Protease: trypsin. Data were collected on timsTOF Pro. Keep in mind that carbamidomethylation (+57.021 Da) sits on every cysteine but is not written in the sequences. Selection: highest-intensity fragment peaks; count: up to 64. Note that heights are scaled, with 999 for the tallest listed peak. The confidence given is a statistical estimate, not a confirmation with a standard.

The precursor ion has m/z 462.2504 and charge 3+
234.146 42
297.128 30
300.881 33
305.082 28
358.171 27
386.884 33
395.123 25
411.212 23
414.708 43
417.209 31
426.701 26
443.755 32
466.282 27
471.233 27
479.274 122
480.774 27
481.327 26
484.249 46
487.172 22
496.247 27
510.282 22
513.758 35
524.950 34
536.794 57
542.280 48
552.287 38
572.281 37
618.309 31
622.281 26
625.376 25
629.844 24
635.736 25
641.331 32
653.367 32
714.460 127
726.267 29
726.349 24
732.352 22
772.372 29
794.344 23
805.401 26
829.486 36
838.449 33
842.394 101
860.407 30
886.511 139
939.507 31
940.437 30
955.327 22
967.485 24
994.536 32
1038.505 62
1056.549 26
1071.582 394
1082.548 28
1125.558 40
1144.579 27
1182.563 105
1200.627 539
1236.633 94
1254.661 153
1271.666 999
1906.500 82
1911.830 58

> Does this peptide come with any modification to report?
No modifications to list.

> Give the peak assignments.
234.15 -> y2 +SK, 714.46 -> y6, 829.49 -> y7 +D, 886.51 -> y8 +G, 443.76 -> y8(2+), 479.27 -> y9(2+) +A, 1071.58 -> y10 +N, 1200.63 -> y11 +E, 1271.67 -> y12 +A, 1254.66 -> y12-NH3

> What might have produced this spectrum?
IAENAGDRKPVSK (99%)

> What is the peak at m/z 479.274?
Peak at m/z 479.274, assigned y9(2+): the last 9 residues (AGDRKPVSK), charge 2+.

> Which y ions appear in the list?
y2, y6, y7, y8, y9, y10, y11 and y12.

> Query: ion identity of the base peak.
The ion at m/z 1271.666 is y12, corresponding to the last 12 residues (AENAGDRKPVSK), charge 1+.